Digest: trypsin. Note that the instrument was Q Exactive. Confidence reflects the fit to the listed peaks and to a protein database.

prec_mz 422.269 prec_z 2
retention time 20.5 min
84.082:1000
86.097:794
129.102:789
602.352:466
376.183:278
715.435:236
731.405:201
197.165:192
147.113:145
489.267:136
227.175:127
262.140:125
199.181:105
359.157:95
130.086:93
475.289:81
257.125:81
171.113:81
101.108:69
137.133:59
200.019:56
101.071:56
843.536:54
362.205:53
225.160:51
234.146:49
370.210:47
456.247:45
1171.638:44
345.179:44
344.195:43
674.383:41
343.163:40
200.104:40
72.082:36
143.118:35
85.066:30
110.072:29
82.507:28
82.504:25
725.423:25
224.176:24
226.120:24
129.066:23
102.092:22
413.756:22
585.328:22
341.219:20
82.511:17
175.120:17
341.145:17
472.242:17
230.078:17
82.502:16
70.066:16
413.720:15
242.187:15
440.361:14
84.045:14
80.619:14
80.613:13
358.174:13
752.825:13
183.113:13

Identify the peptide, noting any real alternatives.
KILINDK
Probability: 99%

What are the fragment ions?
[(147.113, "y1"), (262.140, "y2"), (376.183, "y3"), (489.267, "y4"), (602.352, "y5"), (715.435, "y6"), (242.187, "b2"), (129.102, "y1-H2O"), (130.086, "y1-NH3"), (358.174, "y3-H2O"), (359.157, "y3-NH3"), (472.242, "y4-NH3"), (585.328, "y5-NH3"), (224.176, "b2-H2O"), (225.160, "b2-NH3"), (101.108, "a1"), (413.756, "parent-NH3(2+)"), (843.536, "parent"), (199.181, "internal IL-CO"), (227.175, "internal IL"), (230.078, "internal ND"), (341.219, "internal LIN"), (343.163, "internal IND"), (456.247, "internal LIND"), (84.082, "imm(K-NH3)"), (86.097, "imm(L/I)")]
Another precursor seems to contribute: IGAQIQSK, 2+, precursor 422.75. Ions: b2 171.113, y2 234.146, y3 362.205, b4 370.210, y4 475.289, y6 674.383, y7 731.405